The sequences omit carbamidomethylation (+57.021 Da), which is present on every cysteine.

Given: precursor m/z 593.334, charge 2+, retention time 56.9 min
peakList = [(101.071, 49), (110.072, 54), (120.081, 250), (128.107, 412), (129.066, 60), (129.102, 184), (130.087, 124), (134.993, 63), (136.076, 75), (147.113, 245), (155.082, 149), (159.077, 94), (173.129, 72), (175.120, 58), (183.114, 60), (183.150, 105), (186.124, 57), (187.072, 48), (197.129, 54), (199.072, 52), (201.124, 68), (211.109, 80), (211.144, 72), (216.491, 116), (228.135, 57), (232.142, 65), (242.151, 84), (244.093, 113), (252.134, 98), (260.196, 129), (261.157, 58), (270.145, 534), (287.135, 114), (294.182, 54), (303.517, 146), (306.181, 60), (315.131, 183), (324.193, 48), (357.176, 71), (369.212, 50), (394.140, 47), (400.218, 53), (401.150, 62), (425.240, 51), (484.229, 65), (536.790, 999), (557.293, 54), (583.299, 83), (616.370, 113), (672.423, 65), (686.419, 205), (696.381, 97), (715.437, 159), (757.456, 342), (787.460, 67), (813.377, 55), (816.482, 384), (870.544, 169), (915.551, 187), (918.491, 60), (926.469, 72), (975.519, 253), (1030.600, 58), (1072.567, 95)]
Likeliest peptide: IPGMDGLEILK
Match confidence: 99%
Elemental formula: C53H92N12O16S; Calculated mass: 1184.6475 Da; Explained intensity: 31%; Neutral mass: 1184.653 Da; Stretches of unproven order: G6-E8
Peak assignments: y10 2+ 536.790, y9 975.519, y1 147.113, y1-H2O 129.102, y2 260.196, y1-NH3 130.087, a2 183.150, y10 1072.567, b2 211.144, b9 926.469, y7 787.460, y6 672.423, internal PGMD 401.150, y8 918.491, b8 813.377

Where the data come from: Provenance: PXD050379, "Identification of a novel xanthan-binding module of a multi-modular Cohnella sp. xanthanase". The sample was obtained from Cohnella sp. The protease here was trypsin. The spectra come from Q Exactive HF, and fragmentation was by HCD.